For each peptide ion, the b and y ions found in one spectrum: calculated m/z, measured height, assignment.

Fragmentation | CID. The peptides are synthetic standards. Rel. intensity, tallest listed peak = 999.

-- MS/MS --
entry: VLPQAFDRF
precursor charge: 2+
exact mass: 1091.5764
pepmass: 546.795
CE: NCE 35
m/z & RelativeIntensity & assignment \\
166.086 & 5 & y1 \\
213.160 & 20 & b2 \\
310.213 & 1 & b3 \\
322.187 & 4 & y2 \\
328.164 & 1 & y5++ \\
392.193 & 1 & y6++ \\
437.214 & 5 & y3 \\
438.271 & 5 & b4 \\
440.719 & 999 & y7++ \\
464.256 & 36 & b8++ \\
497.261 & 10 & y8++ \\
509.308 & 12 & b5 \\
584.283 & 16 & y4 \\
655.320 & 15 & y5 \\
656.377 & 11 & b6 \\
771.404 & 2 & b7 \\
783.378 & 3 & y6 \\
880.431 & 95 & y7 \\
927.505 & 9 & b8 \\
993.515 & 1 & y8 \\

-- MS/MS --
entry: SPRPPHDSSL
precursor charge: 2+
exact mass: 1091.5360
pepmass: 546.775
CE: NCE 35
m/z & RelativeIntensity & assignment \\
185.092 & 19 & b2 \\
219.134 & 69 & y2 \\
268.153 & 4 & b5++ \\
279.630 & 14 & y5++ \\
306.166 & 49 & y3 \\
336.682 & 113 & b6++ \\
341.193 & 394 & b3 \\
394.196 & 651 & b7++ \\
421.193 & 73 & y4 \\
437.712 & 999 & b8++ \\
454.733 & 62 & y8++ \\
481.228 & 916 & b9++ \\
503.259 & 95 & y9++ \\
535.299 & 32 & b5 \\
558.252 & 60 & y5 \\
655.305 & 15 & y6 \\
672.358 & 435 & b6 \\
752.357 & 490 & y7 \\
787.385 & 182 & b7 \\
874.417 & 38 & b8 \\
908.458 & 27 & y8 \\
961.449 & 8 & b9 \\
1005.511 & 2 & y9 \\

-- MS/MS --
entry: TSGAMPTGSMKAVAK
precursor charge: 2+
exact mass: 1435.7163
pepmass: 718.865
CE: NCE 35
m/z & RelativeIntensity & assignment \\
218.150 & 17 & y2 \\
246.108 & 19 & b3 \\
317.146 & 84 & b4 \\
317.218 & 84 & y3 \\
388.255 & 24 & y4 \\
396.226 & 4 & y8++ \\
446.750 & 6 & y9++ \\
448.186 & 93 & b5 \\
495.276 & 110 & y10++ \\
516.350 & 14 & y5 \\
525.241 & 3 & b11++ \\
545.239 & 8 & b6 \\
560.760 & 141 & b12++ \\
560.796 & 141 & y11++ \\
596.315 & 37 & y12++ \\
610.294 & 13 & b13++ \\
624.826 & 156 & y13++ \\
645.813 & 16 & b14++ \\
646.286 & 24 & b7 \\
647.391 & 25 & y6 \\
668.342 & 37 & y14++ \\
703.308 & 16 & b8 \\
734.423 & 18 & y7 \\
790.340 & 6 & b9 \\
791.444 & 51 & y8 \\
892.492 & 42 & y9 \\
921.380 & 8 & b10 \\
989.545 & 999 & y10 \\
1049.475 & 9 & b11 \\
1120.513 & 93 & b12 \\
1120.585 & 93 & y11 \\
1191.622 & 7 & y12 \\
1219.581 & 71 & b13 \\
1248.644 & 12 & y13 \\
1290.618 & 43 & b14 \\
1335.676 & 1 & y14 \\

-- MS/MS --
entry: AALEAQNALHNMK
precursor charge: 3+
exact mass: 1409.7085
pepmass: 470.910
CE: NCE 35
m/z & RelativeIntensity & assignment \\
143.081 & 36 & b2 \\
147.113 & 4 & y1 \\
256.166 & 37 & b3 \\
265.131 & 2 & y4++ \\
278.153 & 2 & y2 \\
321.673 & 5 & y5++ \\
357.192 & 20 & y6++ \\
385.208 & 48 & b4 \\
392.196 & 8 & y3 \\
414.213 & 19 & y7++ \\
456.245 & 25 & b5 \\
478.243 & 17 & y8++ \\
510.267 & 3 & b10++ \\
513.761 & 304 & y9++ \\
529.255 & 17 & y4 \\
567.289 & 8 & b11++ \\
578.282 & 317 & y10++ \\
584.304 & 11 & b6 \\
632.809 & 9 & b12++ \\
634.824 & 999 & y11++ \\
642.339 & 13 & y5 \\
670.343 & 106 & y12++ \\
698.347 & 7 & b7 \\
713.376 & 4 & y6 \\
769.384 & 4 & b8 \\
827.419 & 4 & y7 \\
882.468 & 1 & b9 \\
955.478 & 1 & y8 \\
1026.515 & 1 & y9 \\
1133.570 & 1 & b11 \\

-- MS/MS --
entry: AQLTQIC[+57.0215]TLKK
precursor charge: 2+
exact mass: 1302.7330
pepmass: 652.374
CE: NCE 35
m/z & RelativeIntensity & assignment \\
200.103 & 194 & b2 \\
275.208 & 80 & y2 \\
313.187 & 143 & b3 \\
325.189 & 45 & y5++ \\
388.292 & 58 & y3 \\
414.235 & 80 & b4 \\
445.760 & 50 & y7++ \\
489.340 & 181 & y4 \\
496.284 & 197 & y8++ \\
542.293 & 69 & b5 \\
552.826 & 966 & y9++ \\
579.321 & 30 & b10++ \\
616.855 & 140 & y10++ \\
655.377 & 16 & b6 \\
762.454 & 482 & y6 \\
815.408 & 44 & b7 \\
890.513 & 454 & y7 \\
916.456 & 44 & b8 \\
991.560 & 999 & y8 \\
1029.540 & 132 & b9 \\
1104.645 & 781 & y9 \\
1157.635 & 67 & b10 \\
1232.703 & 1 & y10 \\

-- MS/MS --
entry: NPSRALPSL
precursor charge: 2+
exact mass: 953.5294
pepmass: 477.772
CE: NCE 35
m/z & RelativeIntensity & assignment \\
212.103 & 12 & b2 \\
219.134 & 28 & y2 \\
228.122 & 1 & b4++ \\
299.135 & 7 & b3 \\
316.187 & 818 & y3 \\
320.182 & 9 & b6++ \\
328.708 & 1 & y6++ \\
368.709 & 78 & b7++ \\
372.224 & 2 & y7++ \\
412.225 & 91 & b8++ \\
420.751 & 103 & y8++ \\
429.271 & 35 & y4 \\
455.236 & 34 & b4 \\
500.308 & 5 & y5 \\
526.273 & 33 & b5 \\
639.357 & 999 & b6 \\
656.409 & 13 & y6 \\
736.410 & 1 & b7 \\
743.441 & 24 & y7 \\
823.442 & 21 & b8 \\
840.494 & 2 & y8 \\

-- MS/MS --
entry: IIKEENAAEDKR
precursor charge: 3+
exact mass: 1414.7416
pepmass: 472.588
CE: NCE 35
m/z & RelativeIntensity & assignment \\
152.111 & 20 & y2++ \\
175.119 & 38 & y1 \\
209.624 & 11 & y3++ \\
227.175 & 85 & b2 \\
274.145 & 5 & y4++ \\
303.214 & 280 & y2 \\
307.181 & 1 & b5++ \\
309.664 & 42 & y5++ \\
345.182 & 24 & y6++ \\
355.270 & 16 & b3 \\
364.203 & 10 & b6++ \\
399.721 & 25 & b7++ \\
402.204 & 39 & y7++ \\
418.241 & 46 & y3 \\
435.240 & 145 & b8++ \\
466.725 & 29 & y8++ \\
484.313 & 20 & b4 \\
499.761 & 4 & b9++ \\
547.283 & 117 & y4 \\
557.275 & 56 & b10++ \\
595.294 & 999 & y10++ \\
613.356 & 20 & b5 \\
618.321 & 95 & y5 \\
621.322 & 2 & b11++ \\
651.836 & 286 & y11++ \\
689.358 & 15 & y6 \\
727.398 & 15 & b6 \\
798.436 & 27 & b7 \\
803.401 & 9 & y7 \\
869.473 & 12 & b8 \\
932.443 & 12 & y8 \\
998.515 & 4 & b9 \\
1061.486 & 11 & y9 \\
1113.542 & 28 & b10 \\

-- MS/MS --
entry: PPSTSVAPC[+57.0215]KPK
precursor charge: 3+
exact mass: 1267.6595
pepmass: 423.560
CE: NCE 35
m/z & RelativeIntensity & assignment \\
122.586 & 1 & y2++ \\
147.113 & 5 & y1 \\
195.113 & 6 & b2 \\
244.166 & 21 & y2 \\
266.649 & 10 & y4++ \\
282.145 & 7 & b3 \\
315.176 & 848 & y5++ \\
350.694 & 224 & y6++ \\
372.261 & 23 & y3 \\
383.193 & 13 & b4 \\
400.228 & 10 & y7++ \\
470.225 & 154 & b5 \\
494.268 & 6 & y9++ \\
513.258 & 9 & b10++ \\
532.291 & 88 & y4 \\
537.784 & 25 & y10++ \\
561.784 & 30 & b11++ \\
569.293 & 747 & b6 \\
586.311 & 220 & y11++ \\
629.344 & 999 & y5 \\
640.330 & 337 & b7 \\
700.381 & 86 & y6 \\
737.383 & 1 & b8 \\
886.482 & 1 & y8 \\
897.413 & 8 & b9 \\
1025.508 & 2 & b10 \\

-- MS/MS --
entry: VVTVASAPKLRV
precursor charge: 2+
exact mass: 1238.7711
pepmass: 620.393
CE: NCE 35
m/z & RelativeIntensity & assignment \\
199.144 & 45 & b2 \\
274.187 & 30 & y2 \\
300.192 & 103 & b3 \\
342.232 & 7 & y6++ \\
385.748 & 47 & y7++ \\
387.271 & 36 & y3 \\
399.260 & 30 & b4 \\
421.266 & 196 & y8++ \\
427.261 & 2 & b9++ \\
470.801 & 219 & y9++ \\
515.366 & 17 & y4 \\
521.324 & 999 & y10++ \\
557.329 & 15 & b6 \\
561.853 & 248 & b11++ \\
570.859 & 613 & y11++ \\
612.419 & 476 & y5 \\
628.366 & 7 & b7 \\
683.456 & 304 & y6 \\
725.419 & 7 & b8 \\
770.488 & 755 & y7 \\
841.525 & 856 & y8 \\
853.514 & 4 & b9 \\
940.594 & 160 & y9 \\
966.598 & 36 & b10 \\
1041.641 & 251 & y10 \\
1122.699 & 1 & b11 \\
1140.710 & 2 & y11 \\

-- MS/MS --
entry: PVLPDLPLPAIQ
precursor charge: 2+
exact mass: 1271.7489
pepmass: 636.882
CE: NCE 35
m/z & RelativeIntensity & assignment \\
197.128 & 15 & b2 \\
260.160 & 95 & y2 \\
310.213 & 101 & b3 \\
331.198 & 6 & y3 \\
407.265 & 7 & b4 \\
428.250 & 821 & y4 \\
522.292 & 54 & b5 \\
541.334 & 29 & y5 \\
635.376 & 3 & b6 \\
732.429 & 29 & b7 \\
751.471 & 29 & y7 \\
845.513 & 999 & b8 \\
866.498 & 2 & y8 \\
942.566 & 11 & b9 \\
963.551 & 145 & y9 \\
1013.603 & 333 & b10 \\
1076.635 & 2 & y10 \\
1126.687 & 663 & b11 \\

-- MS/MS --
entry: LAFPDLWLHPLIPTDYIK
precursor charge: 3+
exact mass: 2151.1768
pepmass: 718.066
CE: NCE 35
m/z & RelativeIntensity & assignment \\
212.134 & 5 & y3++ \\
260.197 & 22 & y2 \\
320.171 & 2 & y5++ \\
332.197 & 671 & b3 \\
368.697 & 44 & y6++ \\
423.260 & 107 & y3 \\
425.239 & 19 & y7++ \\
429.250 & 128 & b4 \\
481.781 & 5 & y8++ \\
530.308 & 252 & y9++ \\
538.287 & 18 & y4 \\
544.277 & 64 & b5 \\
547.295 & 127 & b9++ \\
595.821 & 32 & b10++ \\
598.837 & 232 & y10++ \\
639.335 & 30 & y5 \\
652.364 & 243 & b11++ \\
655.379 & 122 & y11++ \\
657.361 & 999 & b6 \\
736.388 & 315 & y6 \\
748.419 & 52 & y12++ \\
757.432 & 24 & b13++ \\
843.440 & 17 & b7 \\
849.472 & 85 & y7 \\
862.475 & 29 & y14++ \\
962.556 & 27 & y8 \\
984.535 & 11 & y16++ \\
1059.609 & 292 & y9 \\
1093.583 & 4 & b9 \\
1190.636 & 42 & b10 \\
1196.667 & 92 & y10 \\
1309.751 & 20 & y11 \\
1614.904 & 2 & b14 \\

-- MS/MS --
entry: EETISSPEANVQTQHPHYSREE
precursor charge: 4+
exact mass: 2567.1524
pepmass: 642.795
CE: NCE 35
m/z & RelativeIntensity & assignment \\
217.106 & 1 & y3++ \\
259.092 & 89 & b2 \\
274.124 & 6 & y6+++ \\
277.103 & 2 & y2 \\
306.475 & 14 & y7+++ \\
342.153 & 537 & y5++ \\
360.140 & 45 & b3 \\
394.848 & 124 & y9+++ \\
428.530 & 290 & y10+++ \\
433.204 & 9 & y3 \\
459.209 & 208 & y7++ \\
471.216 & 28 & y11+++ \\
473.224 & 66 & b4 \\
504.239 & 68 & y12+++ \\
520.236 & 57 & y4 \\
527.739 & 152 & y8++ \\
542.254 & 641 & y13+++ \\
560.256 & 70 & b5 \\
565.933 & 128 & y14+++ \\
591.768 & 50 & y9++ \\
608.947 & 38 & y15+++ \\
647.288 & 8 & b6 \\
670.308 & 999 & y17+++ \\
683.299 & 54 & y5 \\
706.321 & 747 & y11++ \\
737.014 & 867 & y19+++ \\
744.341 & 7 & b7 \\
755.855 & 331 & y12++ \\
807.707 & 2 & b21+++ \\
812.877 & 523 & y13++ \\
813.711 & 130 & y21+++ \\
820.358 & 22 & y6 \\
826.382 & 10 & b15++ \\
848.395 & 900 & y14++ \\
873.384 & 24 & b8 \\
874.908 & 7 & b16++ \\
912.917 & 218 & y15++ \\
917.411 & 147 & y7 \\
944.421 & 18 & b9 \\
1024.969 & 6 & b18++ \\
1048.475 & 183 & y18++ \\
1054.470 & 18 & y8 \\
1058.464 & 47 & b10 \\
1068.485 & 1 & b19++ \\
1157.532 & 8 & b11 \\
1283.576 & 4 & y10 \\
1285.591 & 1 & b12 \\
1411.635 & 1 & y11 \\